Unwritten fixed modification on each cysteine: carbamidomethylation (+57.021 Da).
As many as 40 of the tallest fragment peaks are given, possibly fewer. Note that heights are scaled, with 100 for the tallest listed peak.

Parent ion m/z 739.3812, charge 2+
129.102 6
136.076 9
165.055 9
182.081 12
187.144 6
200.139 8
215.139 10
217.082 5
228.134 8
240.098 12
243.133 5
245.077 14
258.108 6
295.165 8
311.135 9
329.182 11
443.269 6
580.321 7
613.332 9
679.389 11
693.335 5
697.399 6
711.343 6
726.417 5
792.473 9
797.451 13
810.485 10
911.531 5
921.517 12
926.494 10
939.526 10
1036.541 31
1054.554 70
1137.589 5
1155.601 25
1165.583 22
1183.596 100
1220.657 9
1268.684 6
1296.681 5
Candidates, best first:
1. EQAIRVLEDEIY	0.99
Mods: none; Calculated mass: 1476.7460 Da; Precursor mass error: +1.2 ppm; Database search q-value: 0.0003; Protein: KRR1 small subunit processome component (krr-1, O16311); Precursor neutral mass: 1476.748 Da; Residues the ladder does not order: E1-Q2, A3-I4, R5-V6
Peak identities: 136.076: Y immonium, 182.081: y1, 215.139: int(LE-CO), 217.082: int(ED-CO), 240.098: b2-H2O, 243.133: int(LE), 245.077: int(ED), 258.108: b2, 295.165: y2, 311.135: b3-H2O, 580.321: b5-H2O, 679.389: b6-H2O, 697.399: b6, 792.473: b7-H2O, 810.485: b7, 911.531: a8, 921.517: b8-H2O, 939.526: b8, 1036.541: y8, 1054.554: b9, 1155.601: a10, 1165.583: b10-H2O, 1183.596: b10, 1220.657: y10, 1268.684: a11, 1296.681: b11

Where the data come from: The sample is from Caenorhabditis elegans. Recorded for this sample: strain: syp-4::ha(ie29); gfp::cosa-1(meIs8); genotype: HA-tagged SYP-4, GFP-tagged COSA-1; material: meiotic nuclei from germline; time: young adult (48 hours after L1); medium: peptone-enriched nematode growth medium with E. coli OP50; treatment: bait: anti-HA antibody (SYP-4::HA); extract: anti-HA immunoprecipitation, in-gel digestion. The peptides come from proteins digested with chymotrypsin.